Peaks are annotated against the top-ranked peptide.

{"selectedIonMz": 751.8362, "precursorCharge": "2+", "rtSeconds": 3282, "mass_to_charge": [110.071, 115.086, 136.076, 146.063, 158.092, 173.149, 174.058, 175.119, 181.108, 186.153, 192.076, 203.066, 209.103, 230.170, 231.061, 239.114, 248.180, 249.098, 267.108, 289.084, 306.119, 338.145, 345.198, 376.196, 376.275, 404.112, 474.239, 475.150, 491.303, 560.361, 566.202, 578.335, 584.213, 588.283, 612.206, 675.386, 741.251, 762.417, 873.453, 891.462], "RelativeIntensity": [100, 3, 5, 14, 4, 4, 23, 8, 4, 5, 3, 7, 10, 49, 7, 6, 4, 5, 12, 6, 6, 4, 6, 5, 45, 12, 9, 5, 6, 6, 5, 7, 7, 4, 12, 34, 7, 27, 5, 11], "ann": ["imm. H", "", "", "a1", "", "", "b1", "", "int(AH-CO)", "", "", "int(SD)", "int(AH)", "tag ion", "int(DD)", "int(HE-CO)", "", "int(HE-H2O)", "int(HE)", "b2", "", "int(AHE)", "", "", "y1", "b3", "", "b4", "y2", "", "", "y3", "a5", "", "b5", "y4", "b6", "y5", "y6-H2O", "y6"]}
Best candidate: [Acetyl]-MDDAHESPSDK[TMT6plex] (very strong)
Molecular formula: C58[13C]4H96N15[15N]O25S
Mass error: +1.4 ppm
Share of listed intensity explained: 85%
Bonds covered: 10 of 10
Precursor neutral mass: 1501.658 Da
Stretches of unproven order: none

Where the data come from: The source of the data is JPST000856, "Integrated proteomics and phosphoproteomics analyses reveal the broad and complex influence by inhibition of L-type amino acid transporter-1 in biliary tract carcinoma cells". The sample originates from Homo sapiens. Conditions of this sample: strain: KKU-055; material: biliary tract cancer cells; extract: whole proteome. Peptides were generated by digestion with trypsin. The data come from Q Exactive.